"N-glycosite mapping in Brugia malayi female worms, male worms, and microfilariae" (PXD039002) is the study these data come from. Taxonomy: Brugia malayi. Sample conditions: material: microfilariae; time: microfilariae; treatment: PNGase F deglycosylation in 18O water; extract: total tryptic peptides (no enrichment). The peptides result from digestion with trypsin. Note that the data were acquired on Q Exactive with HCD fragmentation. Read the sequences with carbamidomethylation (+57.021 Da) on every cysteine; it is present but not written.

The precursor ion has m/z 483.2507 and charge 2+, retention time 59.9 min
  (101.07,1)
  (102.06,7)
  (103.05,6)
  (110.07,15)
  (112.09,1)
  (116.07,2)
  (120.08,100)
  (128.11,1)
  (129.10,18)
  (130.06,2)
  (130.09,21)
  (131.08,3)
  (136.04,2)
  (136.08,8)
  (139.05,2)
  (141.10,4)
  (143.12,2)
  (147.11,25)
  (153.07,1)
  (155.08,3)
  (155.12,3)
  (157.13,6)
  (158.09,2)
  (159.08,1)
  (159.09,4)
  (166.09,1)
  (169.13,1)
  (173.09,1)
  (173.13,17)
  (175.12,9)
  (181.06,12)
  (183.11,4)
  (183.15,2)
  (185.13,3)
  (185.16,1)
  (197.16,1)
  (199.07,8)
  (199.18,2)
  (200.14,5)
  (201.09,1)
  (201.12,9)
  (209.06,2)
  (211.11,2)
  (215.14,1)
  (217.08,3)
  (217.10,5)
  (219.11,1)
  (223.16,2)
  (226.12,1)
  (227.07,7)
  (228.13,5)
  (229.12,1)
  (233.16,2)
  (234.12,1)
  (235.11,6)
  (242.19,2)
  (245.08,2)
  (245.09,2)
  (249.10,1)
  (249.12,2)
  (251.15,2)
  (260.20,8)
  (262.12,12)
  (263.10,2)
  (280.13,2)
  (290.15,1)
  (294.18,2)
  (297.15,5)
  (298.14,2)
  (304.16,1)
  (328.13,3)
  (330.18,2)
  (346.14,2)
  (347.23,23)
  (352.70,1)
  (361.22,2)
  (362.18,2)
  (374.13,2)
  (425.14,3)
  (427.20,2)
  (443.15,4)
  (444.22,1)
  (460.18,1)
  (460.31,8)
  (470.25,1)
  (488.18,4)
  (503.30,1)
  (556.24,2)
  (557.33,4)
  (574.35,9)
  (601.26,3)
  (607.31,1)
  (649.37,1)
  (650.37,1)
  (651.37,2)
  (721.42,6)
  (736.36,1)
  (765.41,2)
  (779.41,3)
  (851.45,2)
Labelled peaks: 147.11 y1+ | 260.20 y2+ | 347.23 y3+ | 460.31 y4+ | 574.35 y5+ | 721.42 y6+ | 361.22 y6++ | 245.08 b2+ | 129.10 y1-H2O+ | 130.09 y1-NH3+ | 242.19 y2-H2O+ | 557.33 y5-NH3+ | 352.70 y6-NH3++ | 227.07 b2-H2O+ | 374.13 b3-H2O+ | 488.18 b4-H2O+ | 601.26 b5-H2O+ | 102.06 a1+ | 217.08 a2+ | 173.13 int. IS-CO | 183.11 int. IS-H2O | 200.14 int. NI-CO | 201.12 int. IS | 228.13 int. NI | 234.12 int. FN-CO | 235.11 int. DF-CO | 262.12 int. FN | 263.10 int. DF | 120.08 Imm-F
Best match: EDFNISIK (99%)
Mods: none | Share of listed intensity explained: 62% | Bonds covered: 6 of 7 | Observed mass: 964.487 Da | Residues whose order the peaks leave open: E1-D2